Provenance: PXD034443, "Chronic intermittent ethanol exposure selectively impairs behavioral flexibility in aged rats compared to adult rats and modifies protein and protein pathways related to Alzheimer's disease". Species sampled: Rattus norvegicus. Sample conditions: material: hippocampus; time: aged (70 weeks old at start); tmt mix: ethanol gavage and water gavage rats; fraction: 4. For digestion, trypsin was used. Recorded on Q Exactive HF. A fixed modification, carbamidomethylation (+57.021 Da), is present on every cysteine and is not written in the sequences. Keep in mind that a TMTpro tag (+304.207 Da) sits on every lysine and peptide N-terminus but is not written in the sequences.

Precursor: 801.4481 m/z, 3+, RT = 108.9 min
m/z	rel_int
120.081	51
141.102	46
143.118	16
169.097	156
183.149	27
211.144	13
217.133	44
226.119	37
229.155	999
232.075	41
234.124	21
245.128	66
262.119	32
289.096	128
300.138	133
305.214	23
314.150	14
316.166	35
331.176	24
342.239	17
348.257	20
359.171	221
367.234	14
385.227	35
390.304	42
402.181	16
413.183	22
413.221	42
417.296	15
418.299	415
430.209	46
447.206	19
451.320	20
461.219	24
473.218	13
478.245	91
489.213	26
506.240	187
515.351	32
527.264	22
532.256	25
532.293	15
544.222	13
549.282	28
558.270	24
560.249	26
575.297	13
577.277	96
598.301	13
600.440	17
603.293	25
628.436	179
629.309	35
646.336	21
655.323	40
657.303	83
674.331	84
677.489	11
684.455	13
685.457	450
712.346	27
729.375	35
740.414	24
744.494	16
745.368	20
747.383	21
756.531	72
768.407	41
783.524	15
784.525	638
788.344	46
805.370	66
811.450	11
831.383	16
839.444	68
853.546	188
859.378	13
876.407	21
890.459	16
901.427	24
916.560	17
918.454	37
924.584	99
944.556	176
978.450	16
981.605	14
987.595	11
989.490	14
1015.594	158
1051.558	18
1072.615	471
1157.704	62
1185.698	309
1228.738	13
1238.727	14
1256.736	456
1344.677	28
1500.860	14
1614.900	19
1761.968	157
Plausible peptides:
- LPLGVCAGIAPFNFPAMIPL (prob. 99%)
Modified residues: only the fixed ones | Molecular formula: C108[13C]7H181N23[15N]2O26S2 | Monoisotopic mass: 2401.3227 Da | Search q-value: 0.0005 | Protein's organism: Rattus norvegicus | Neutral mass: 2401.322 Da | Termini: one end was not made by the enzyme | Order not fixed by the main ion series: P11-F12, P15-M17, P19-L20
Labelled peaks:
229.155: y2
342.239: y3
418.299: b1
515.351: b2
628.436: b3
685.457: b4
784.525: b5
944.556: b6
1015.594: b7
1072.615: b8
1185.698: b9
1256.736: b10
1500.860: b12
1614.900: b13
1761.968: b14
211.144: y2-H2O
1238.727: b10-H2O
390.304: a1
600.440: a3
756.531: a5
916.560: a6
987.595: a7
1157.704: a9
1228.738: a10
141.102: int. AP-CO
169.097: int. AP
217.133: int. PF-CO
232.075: int. CA
234.124: int. FN-CO
245.128: int. PF
262.119: int. FN
289.096: int. CAG
300.138: int. PAM
316.166: int. APF
359.171: int. PFN
367.234: int. PLGV
402.181: int. CAGI
413.221: int. PAMI
430.209: int. LGVC
447.206: int. FPAM
506.240: int. PFNF
527.264: int. PLGVC
598.301: int. PLGVCA
603.293: int. PFNFP
674.331: int. PFNFPA
120.081: F immonium
305.214: whole tag